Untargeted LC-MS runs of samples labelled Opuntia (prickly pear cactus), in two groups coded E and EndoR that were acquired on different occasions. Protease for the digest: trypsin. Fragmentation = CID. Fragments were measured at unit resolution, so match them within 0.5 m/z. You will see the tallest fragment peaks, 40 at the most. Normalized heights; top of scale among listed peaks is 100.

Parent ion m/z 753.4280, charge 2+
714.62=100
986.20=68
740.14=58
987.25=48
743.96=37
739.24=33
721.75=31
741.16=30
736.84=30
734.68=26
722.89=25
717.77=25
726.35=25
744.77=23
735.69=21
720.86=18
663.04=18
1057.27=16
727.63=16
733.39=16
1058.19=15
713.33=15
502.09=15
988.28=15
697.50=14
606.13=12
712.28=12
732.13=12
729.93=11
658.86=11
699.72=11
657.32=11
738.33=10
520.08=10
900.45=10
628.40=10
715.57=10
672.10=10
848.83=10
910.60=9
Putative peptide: YSVVAPIIGVQGFR
Match confidence: firm, 99%
Elemental formula: C71H112N18O18; Monoisotopic mass: 1504.8402 Da; Matched intensity: 29%; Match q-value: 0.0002
Assignments: {"b_5-H2O": 502.09, "b_5": 520.08, "y_5": 606.13, "y_12++": 628.40, "y_6": 663.04, "b_7-H2O": 712.28, "precursor-H2O++": 743.96, "b_9": 900.45, "y_9": 986.20, "y_9 isotope": 987.25, "y_10": 1057.27}